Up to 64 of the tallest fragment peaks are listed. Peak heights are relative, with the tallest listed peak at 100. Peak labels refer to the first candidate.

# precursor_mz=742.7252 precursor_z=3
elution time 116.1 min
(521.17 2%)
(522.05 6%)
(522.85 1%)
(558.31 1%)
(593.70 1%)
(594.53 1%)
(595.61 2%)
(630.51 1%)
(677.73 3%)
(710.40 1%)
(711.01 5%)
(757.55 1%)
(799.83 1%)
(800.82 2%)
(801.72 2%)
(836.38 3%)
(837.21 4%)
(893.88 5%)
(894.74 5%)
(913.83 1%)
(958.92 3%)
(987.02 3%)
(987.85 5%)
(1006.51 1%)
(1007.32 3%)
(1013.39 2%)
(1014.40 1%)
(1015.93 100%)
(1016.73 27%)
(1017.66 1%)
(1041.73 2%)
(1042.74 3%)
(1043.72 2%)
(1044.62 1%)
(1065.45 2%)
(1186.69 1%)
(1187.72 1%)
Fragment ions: 836.38 (b9-NH3); 1041.73 (y9)
Candidate peptides:
1) VVGGEDAKPGQFPWQVVLN(+0.98)GK 0.40
2) VVGGEDAKPGQ(+0.98)FPWQVVLNGK 0.15
Positional isomers that this scan does not fully resolve.
Measured neutral mass: 2225.154 Da

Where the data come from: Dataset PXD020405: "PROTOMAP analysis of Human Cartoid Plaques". Source organism: Homo sapiens. Experimental condition: material: carotid atherosclerotic plaque tissue; clinical group: carotid atherosclerosis; method: SDS-PAGE in-gel tryptic digest, label-free LC-MS/MS; fraction: gel band 8. Protease: trypsin. Fragmentation mode: CID. Expect fragment mass errors of up to 0.5 m/z.